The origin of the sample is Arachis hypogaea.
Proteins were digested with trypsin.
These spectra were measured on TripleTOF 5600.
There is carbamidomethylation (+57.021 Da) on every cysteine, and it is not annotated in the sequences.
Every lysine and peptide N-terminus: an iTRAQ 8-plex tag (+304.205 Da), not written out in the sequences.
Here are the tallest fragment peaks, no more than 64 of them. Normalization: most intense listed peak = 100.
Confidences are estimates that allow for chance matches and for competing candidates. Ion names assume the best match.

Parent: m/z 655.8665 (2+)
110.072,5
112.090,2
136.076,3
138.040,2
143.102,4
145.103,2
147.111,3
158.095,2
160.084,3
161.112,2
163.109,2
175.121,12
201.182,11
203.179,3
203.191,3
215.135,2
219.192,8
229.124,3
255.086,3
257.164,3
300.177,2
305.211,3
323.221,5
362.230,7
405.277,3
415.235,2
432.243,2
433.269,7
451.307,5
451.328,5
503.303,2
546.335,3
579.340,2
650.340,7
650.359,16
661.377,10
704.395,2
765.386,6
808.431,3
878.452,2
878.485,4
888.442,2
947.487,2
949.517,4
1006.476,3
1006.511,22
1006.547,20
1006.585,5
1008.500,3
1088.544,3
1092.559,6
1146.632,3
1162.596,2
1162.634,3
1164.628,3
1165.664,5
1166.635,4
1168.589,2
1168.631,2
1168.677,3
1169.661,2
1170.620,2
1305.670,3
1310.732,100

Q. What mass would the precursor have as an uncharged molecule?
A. 1309.718 Da = 2 × (m/z − 1.00728).

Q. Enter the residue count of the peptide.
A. A total of 10 residues.

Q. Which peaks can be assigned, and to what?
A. y1 +R 175.12, y5 503.30, y6 +F 650.36, y7 +D 765.39, y8 +I 878.49, y9 +A 949.52, b1 +G 362.23, b2 +A 433.27, b4 +ID 661.38, y1-NH3 158.10, y2-NH3 257.16, y4-NH3 415.24, a2 405.28, precursor 1310.73, whole tag 305.21

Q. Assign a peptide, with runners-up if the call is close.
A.
#1 GAIDFASAVR [99%]

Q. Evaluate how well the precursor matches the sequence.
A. Error in ppm: -8.6 (calculated m/z 655.8721).

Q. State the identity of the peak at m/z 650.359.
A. Ion: y6. m/z: 650.359. Corresponds to the last 6 residues (FASAVR), charge 1+.

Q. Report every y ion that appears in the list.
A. y1, y5, y6, y7, y8 and y9.